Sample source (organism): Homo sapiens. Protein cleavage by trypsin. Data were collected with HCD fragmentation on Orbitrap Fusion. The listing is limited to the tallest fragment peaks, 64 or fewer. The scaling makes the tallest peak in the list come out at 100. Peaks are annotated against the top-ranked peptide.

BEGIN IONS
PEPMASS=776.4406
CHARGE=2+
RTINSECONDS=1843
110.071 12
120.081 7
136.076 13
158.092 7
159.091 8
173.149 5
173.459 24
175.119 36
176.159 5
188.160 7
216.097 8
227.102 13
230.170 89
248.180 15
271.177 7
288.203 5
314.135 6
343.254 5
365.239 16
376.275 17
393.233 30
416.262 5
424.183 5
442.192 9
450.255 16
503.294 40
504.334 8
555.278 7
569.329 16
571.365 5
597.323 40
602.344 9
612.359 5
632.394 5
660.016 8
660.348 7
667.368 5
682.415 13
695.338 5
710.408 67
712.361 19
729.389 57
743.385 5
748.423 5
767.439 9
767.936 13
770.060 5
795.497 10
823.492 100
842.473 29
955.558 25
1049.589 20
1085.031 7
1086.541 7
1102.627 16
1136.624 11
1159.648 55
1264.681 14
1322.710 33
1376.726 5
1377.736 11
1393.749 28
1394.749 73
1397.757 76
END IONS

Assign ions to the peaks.
y1 175.119 | y2 288.203 | y3 416.262 | y4 503.294 | y6 729.389 | y7 842.473 | y8 955.558 | y9 1102.627 | y10 1159.648 | b1 393.233 | b2 450.255 | b3 597.323 | b4 710.408 | b5 823.492 | b7 1049.589 | b8 1136.624 | b9 1264.681 | y1-NH3 158.092 | y2-NH3 271.177 | y6-NH3 712.361 | a1 365.239 | a3 569.329 | a4 682.415 | a5 795.497 | prec-H2O^2+ 767.439 | int. SQ 216.097 | int. PE 227.102 | int. PES 314.135 | int. PESQ 442.192 | int. PESQI 555.278 | immonium F 120.081 | immonium Y 136.076 | intact tag 230.170 | prec-H2O^2+ isotope 767.936

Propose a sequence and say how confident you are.
(tmt)-YGFLLPESQIR, 99%

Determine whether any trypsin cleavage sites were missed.
No missed cleavages.

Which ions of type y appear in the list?
y1, y2, y3, y4, y6, y7, y8, y9 and y10.

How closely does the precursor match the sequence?
Error +0.4 ppm vs. calculated m/z 776.4403.

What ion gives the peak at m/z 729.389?
m/z 729.389 is labelled y6, which refers to the last 6 residues (PESQIR), charge 1+.